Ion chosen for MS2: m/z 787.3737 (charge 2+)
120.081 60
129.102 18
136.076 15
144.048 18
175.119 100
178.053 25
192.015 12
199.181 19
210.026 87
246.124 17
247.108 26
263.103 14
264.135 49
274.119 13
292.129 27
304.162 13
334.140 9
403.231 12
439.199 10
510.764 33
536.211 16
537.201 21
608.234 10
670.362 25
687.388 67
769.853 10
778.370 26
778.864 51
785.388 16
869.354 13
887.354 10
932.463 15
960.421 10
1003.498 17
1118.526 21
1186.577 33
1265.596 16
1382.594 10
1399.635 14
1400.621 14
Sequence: QYFDAFDQRVER [near certain, 99%]
Modified residues: none
Molecular formula: C70H100N20O22
Calculated mass: 1572.7321 Da
Mass error: +0.5 ppm
Explained intensity: 71%
Cleavages seen: 7 of 11
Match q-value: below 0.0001
Organism: Leishmania tarentolae
Precursor neutral mass: 1572.733 Da
Peak labels: [(120.081, "Imm-F"), (136.076, "Imm-Y"), (175.119, "y1"), (263.103, "int FD"), (264.135, "a2"), (274.119, "b2-H2O"), (292.129, "b2"), (304.162, "y2"), (334.140, "int FDA"), (403.231, "y3"), (439.199, "b3"), (510.764, "y8++"), (536.211, "b4-H2O"), (537.201, "b4-NH3"), (608.234, "b5-NH3"), (670.362, "y5-NH3"), (687.388, "y5"), (778.370, "precursor-H2O++"), (778.864, "precursor-NH3++"), (785.388, "y6-NH3"), (869.354, "b7-H2O"), (887.354, "b7"), (932.463, "y7-NH3"), (1003.498, "y8-NH3"), (1118.526, "y9-NH3"), (1265.596, "y10-NH3"), (1382.594, "b11-NH3"), (1399.635, "b11")]

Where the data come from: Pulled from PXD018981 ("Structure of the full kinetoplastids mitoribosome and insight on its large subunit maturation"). Species listed for the study: Leishmania tarentolae and Trypanosoma cruzi cruzi. Protease used: trypsin. Instrument and fragmentation method: Q Exactive, HCD.